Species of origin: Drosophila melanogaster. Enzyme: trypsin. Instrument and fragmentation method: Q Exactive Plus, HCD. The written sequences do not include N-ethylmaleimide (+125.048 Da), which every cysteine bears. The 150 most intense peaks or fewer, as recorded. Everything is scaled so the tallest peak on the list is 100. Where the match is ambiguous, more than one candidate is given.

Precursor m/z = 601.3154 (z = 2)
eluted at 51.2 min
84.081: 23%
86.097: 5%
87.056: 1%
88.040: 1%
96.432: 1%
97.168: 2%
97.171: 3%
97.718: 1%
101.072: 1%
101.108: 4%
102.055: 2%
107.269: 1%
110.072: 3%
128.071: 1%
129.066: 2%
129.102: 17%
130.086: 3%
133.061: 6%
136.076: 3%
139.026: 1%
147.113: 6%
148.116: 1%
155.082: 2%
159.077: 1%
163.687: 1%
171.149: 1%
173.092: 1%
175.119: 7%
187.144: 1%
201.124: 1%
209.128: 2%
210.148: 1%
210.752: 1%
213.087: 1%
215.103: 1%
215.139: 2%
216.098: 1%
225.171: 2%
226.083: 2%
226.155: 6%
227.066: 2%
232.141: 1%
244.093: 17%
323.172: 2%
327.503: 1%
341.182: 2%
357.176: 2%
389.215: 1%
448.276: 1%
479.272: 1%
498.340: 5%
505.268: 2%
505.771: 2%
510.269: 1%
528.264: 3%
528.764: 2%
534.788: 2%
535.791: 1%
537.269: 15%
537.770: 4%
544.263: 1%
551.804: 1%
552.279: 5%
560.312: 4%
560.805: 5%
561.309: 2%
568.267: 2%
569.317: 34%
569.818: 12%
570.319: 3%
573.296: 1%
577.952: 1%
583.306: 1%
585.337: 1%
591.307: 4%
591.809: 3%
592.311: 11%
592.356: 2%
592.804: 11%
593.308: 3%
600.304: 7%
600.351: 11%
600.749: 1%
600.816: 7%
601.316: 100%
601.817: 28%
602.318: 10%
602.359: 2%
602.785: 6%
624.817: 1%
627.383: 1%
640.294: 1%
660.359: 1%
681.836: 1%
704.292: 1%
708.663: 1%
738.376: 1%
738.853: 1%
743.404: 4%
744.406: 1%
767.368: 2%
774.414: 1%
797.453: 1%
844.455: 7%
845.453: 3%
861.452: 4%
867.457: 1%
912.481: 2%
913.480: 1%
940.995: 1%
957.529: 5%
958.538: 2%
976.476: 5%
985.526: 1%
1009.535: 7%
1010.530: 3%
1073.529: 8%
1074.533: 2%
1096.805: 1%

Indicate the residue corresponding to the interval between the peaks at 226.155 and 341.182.
A difference of 115.027 is observed; it matches aspartate (D), residue mass 115.027.

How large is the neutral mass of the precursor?
It comes to 1200.616 Da, via (m/z − 1.00728) × 2.

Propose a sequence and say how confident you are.
KPDSM[+15.9949]EPILR
Match confidence: 99%

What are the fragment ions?
Imm-K-NH3 at 84.08 | Imm-L/I at 86.10 | Imm-D at 88.04 | a(1) at 101.11 | Imm-E at 102.06 | y(1) at 175.12 | b(2)-NH3 at 209.13 | b(2) at 226.16 | b(3)-H2O at 323.17 | b(3) at 341.18 | y(4) at 498.34 | y(9)-CH4SO++ at 505.27 | y(9)-H2O++ at 528.26 | y(9)-H2O++ M+1 at 528.76 | y(9)++ at 537.27 | y(9)++ M+1 at 537.77 | precursor-CH4SO++ at 569.32 | precursor-CH4SO++ M+1 at 569.82 | precursor-CH4SO++ M+2 at 570.32 | precursor-H2O++ at 592.31 | precursor-NH3++ at 592.80 | precursor-NH3++ M+1 at 593.31 | precursor++ at 601.32 | precursor++ M+1 at 601.82 | precursor++ M+2 at 602.32 | y(5) at 627.38 | b(6)-CH4SO at 640.29 | b(6) at 704.29 | y(6) at 774.41 | y(7)-CH4SO at 797.45 | y(7) at 861.45 | y(8)-CH4SO at 912.48 | y(8)-CH4SO M+1 at 913.48 | y(8) at 976.48 | y(9)-CH4SO at 1009.54 | y(9)-CH4SO M+1 at 1010.53 | y(9) at 1073.53 | y(9) M+1 at 1074.53

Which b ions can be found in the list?
b2, b3 and b6.

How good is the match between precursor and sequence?
Taking 601.3159 as the calculated m/z, the error equals -0.8 ppm.